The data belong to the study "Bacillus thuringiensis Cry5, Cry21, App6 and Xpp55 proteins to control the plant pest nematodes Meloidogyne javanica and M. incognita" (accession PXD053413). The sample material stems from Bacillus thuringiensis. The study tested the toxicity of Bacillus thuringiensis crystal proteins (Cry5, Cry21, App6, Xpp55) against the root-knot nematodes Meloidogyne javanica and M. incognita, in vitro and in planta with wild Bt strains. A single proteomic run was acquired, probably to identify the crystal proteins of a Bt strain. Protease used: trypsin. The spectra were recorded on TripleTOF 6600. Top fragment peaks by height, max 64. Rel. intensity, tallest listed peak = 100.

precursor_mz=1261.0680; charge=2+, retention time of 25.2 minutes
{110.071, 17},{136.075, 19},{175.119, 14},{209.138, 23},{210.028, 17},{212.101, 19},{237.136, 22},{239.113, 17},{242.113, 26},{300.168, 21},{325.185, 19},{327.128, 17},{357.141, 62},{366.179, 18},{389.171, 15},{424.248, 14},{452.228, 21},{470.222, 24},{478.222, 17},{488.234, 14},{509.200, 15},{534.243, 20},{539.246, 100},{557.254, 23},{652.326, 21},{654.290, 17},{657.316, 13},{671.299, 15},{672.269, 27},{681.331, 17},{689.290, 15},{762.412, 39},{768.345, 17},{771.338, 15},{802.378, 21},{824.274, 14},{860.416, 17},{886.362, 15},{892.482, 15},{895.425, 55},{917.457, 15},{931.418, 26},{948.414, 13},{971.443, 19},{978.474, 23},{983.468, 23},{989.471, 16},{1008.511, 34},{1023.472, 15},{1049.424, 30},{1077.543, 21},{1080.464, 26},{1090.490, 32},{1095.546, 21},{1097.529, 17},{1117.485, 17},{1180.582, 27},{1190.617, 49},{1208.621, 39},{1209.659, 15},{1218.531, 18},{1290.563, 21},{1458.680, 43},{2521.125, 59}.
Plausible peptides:
1. HVEIEGFYDVNTWYSFDGNTK (99%)
Explained intensity: 22%
Cleavages seen: 10 of 20
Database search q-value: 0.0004
Observed mass: 2520.121 Da
Fragment matches: H immonium = 110.07; Y immonium = 136.08; a2 = 209.14; b2 = 237.14; b3 = 366.18; y5 = 534.24; y6 = 681.33; y7 = 768.35; y8 = 931.42; y16-H2O²⁺ = 948.41; b18²⁺ = 1080.46; b9 = 1090.49; y9 = 1117.49; y10 = 1218.53; p = 2521.13